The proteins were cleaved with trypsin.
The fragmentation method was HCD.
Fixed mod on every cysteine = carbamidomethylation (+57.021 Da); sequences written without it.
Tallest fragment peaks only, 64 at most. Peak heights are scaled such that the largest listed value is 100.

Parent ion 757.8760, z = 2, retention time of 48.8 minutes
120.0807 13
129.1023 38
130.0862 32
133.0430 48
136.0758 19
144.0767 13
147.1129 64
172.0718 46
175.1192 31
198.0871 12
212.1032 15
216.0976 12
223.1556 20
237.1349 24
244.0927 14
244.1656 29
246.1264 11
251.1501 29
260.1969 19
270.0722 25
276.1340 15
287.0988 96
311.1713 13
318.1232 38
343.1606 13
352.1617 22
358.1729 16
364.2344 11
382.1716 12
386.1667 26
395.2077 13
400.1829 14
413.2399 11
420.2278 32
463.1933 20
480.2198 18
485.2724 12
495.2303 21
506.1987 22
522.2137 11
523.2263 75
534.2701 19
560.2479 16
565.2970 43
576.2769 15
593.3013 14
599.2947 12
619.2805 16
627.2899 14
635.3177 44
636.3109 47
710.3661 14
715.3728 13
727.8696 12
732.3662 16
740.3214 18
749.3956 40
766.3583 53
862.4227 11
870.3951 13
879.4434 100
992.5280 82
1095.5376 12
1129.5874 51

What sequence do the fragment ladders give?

With a charge of 2+, the precursor at m/z 757.8760 amounts to 1513.737 Da as a neutral molecule.

With water plus a proton (19.018) as the starting point, the y ladder from the C-terminus reads:
y1 147.1129: +128.0951 = K
y2 260.1969: +113.0840 = L/I
y3 420.2278: +160.0309 = C(+57.02)
y4 534.2701: +114.0423 = N
y5 635.3177: +101.0476 = T
y6 766.3583: +131.0406 = M
y7 879.4434: +113.0851 = L/I
y8 992.5280: +113.0846 = L/I
y9 1129.5874: +137.0594 = H
Between the last y ion and the whole peptide (MH+): 385.16 = residues not identified by this step

b series, N-terminal end first, starting from the mass of a proton (1.007):
b(n) 172.0718: +171.0645 = perhaps G + N (order unknown)
b(n) 287.0988: +115.0270 = D
b(n) 386.1667: +99.0679 = V
b(n) 523.2263: +137.0596 = H
b(n) 636.3109: +113.0846 = L/I
b(n) 749.3956: +113.0847 = L/I

Putting the steps together: <gap 171.0645>DVHLLMTNCLK. This is not a full sequence. Mass does not tell L from I, so L stands for either.

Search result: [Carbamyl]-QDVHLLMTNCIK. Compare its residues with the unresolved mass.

[Carbamyl]-Q weighs 171.064, for the gap of 171.0645.
The whole peptide comes to 1513.738 Da, against 1513.737 measured.

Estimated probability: 0.99
Peak annotations:
y1 +K: 147.11
y2 +I: 260.20
y3 +C: 420.23
y4 +N: 534.27
y5 +T: 635.32
y6 +M: 766.36
y7 +L: 879.44
y8 +L: 992.53
y9 +H: 1129.59
y9^2: 565.30
b1 +[Carbamyl]-Q: 172.07
b2 +D: 287.10
b3 +V: 386.17
b4 +H: 523.23
b5 +L: 636.31
b6 +L: 749.40
y1-H2O: 129.10
y1-NH3: 130.09
b2-NH3: 270.07
b4-NH3: 506.20
b5-NH3: 619.28
b6-NH3: 732.37
b7-H2O: 862.42
a1: 144.08
a3: 358.17
a4: 495.23
internal TN-H2O: 198.09
internal TN: 216.10
internal HL-CO: 223.16
internal VH: 237.13
internal HL: 251.15
internal DVH: 352.16
internal HLL: 364.23
immonium C(cam): 133.04